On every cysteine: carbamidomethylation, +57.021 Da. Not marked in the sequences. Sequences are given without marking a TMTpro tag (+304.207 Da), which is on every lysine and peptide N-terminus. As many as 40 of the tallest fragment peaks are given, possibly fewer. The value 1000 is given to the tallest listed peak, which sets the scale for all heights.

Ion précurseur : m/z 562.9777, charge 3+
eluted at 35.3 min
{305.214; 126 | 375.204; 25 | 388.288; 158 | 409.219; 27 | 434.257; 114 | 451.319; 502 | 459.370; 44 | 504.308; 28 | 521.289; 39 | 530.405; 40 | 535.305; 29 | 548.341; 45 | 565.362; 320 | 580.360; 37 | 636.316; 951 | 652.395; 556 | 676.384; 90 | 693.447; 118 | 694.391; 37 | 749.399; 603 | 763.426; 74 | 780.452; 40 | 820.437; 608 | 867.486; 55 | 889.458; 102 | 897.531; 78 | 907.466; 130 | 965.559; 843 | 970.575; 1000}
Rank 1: SEDIASQSNK
ID confidence: firm
Monoisotopic mass: 1685.9081 Da
Mass error: +1.9 ppm
Intensity explained: 61%
Cleavages seen: 8 of 9
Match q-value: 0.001
From protein: Zinc finger CCCH domain-containing protein 7A (ZC3H7A, Q8IWR0)
Residues: 829-838
Organism: Homo sapiens
Observed mass: 1685.911 Da
Stretches of unproven order: S1-E2
Interpreted peaks: intact tag at 305.21; y1+ at 451.32; b2+ at 521.29; y2-NH3+ at 548.34; y2+ at 565.36; b3+ at 636.32; y3+ at 652.40; b4+ at 749.40; y4-NH3+ at 763.43; y4+ at 780.45; b5+ at 820.44; y5+ at 867.49; b6-H2O+ at 889.46; b6+ at 907.47

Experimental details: Sample organism: Homo sapiens. Sample conditions: run type: fraction series; extract: whole proteome (no phospho-enrichment); tmt channels: vehicle (DMSO) or ALK inhibitor (AL1), monoculture or coculture with fibroblasts, 4 replicates each; fraction: 09. The peptides come from proteins digested with trypsin. Measurements were performed with Q Exactive as the instrument.